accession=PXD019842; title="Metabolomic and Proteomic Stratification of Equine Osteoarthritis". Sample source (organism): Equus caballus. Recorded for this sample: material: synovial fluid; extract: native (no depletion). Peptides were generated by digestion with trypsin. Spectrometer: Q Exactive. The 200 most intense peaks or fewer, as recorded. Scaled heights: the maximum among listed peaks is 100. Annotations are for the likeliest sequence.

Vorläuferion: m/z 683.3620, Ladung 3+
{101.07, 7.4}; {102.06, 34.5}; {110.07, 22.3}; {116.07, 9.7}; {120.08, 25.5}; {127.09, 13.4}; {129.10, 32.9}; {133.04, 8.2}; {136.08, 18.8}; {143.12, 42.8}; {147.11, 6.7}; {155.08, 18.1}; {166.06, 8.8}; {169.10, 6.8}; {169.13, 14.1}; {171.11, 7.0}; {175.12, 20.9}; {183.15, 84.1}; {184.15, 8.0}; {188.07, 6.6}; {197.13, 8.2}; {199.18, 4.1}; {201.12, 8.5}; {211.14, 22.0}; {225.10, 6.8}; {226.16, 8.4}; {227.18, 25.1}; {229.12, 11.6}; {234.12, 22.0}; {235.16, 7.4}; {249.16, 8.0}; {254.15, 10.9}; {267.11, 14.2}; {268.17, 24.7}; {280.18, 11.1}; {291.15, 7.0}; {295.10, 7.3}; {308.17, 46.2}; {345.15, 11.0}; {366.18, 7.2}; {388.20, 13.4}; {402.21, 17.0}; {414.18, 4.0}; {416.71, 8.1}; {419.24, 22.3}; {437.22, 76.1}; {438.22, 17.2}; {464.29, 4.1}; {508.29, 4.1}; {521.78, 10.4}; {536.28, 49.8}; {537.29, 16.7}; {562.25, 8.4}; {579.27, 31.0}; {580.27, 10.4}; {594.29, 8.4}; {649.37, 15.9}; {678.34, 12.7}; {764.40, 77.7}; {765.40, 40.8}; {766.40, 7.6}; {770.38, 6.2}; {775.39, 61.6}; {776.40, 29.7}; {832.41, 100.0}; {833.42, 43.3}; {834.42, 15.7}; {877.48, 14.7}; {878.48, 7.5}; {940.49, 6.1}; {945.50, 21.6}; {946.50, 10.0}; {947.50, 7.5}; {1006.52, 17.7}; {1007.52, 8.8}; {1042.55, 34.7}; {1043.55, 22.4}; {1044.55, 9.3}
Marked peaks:
y1 175.12
y3 419.24
y4 579.27
y5 678.34
y6 775.39
y6++ 388.20
y7 832.41
y7++ 416.71
y8 945.50
y9 1042.55
y9++ 521.78
b1 171.11
b2 308.17
b3 437.22
b4 536.28
b5 649.37
b6 764.40
b7 877.48
b8 1006.52
y3-NH3 402.21
y4-NH3 562.25
a1 143.12
a2 280.18
a4 508.29
internal-GP-CO 127.09
internal-GP 155.08
internal-PV-CO 169.13
internal-PL-CO 183.15
internal-PV 197.13
internal-EV-CO 201.12
internal-PL 211.14
internal-EV 229.12
internal-GPV 254.15
internal-HE 267.11
internal-PLG 268.17
internal-HEV 366.18
internal-GPVC[Carbamidomethyl] 414.18
internal-PLGPV 464.29
Imm-E 102.06
Imm-H 110.07
Imm-F 120.08
Imm-C(cam) 133.04
internal-PL-CO isotope 184.15
b3 isotope 438.22
b4 isotope 537.29
y4 isotope 580.27
b6 isotope 765.40
b6 2nd isotope 766.40
y6 isotope 776.40
y7 isotope 833.42
y7 2nd isotope 834.42
b7 isotope 878.48
y8 isotope 946.50
y8 2nd isotope 947.50
b8 isotope 1007.52
y9 isotope 1043.55
y9 2nd isotope 1044.55
Rank 1: [Carbamidomethyl]-IHEVLDLEPLGPVC[Carbamidomethyl]PFR
Certainty: 85%
Other possibilities: IH[Carbamidomethyl]EVLDLEPLGPVC[Carbamidomethyl]PFR [5%]
The doubt is over which residue is modified.
PTMs: carbamidomethylation on the N-terminus and carbamidomethylation on C14 | Error: +3.9 ppm | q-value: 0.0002 | From protein: Decorin (DCN, O46542) | Residues: 42-58 | Measured neutral mass: 2047.064 Da | Residues the ladder does not order: P15-F16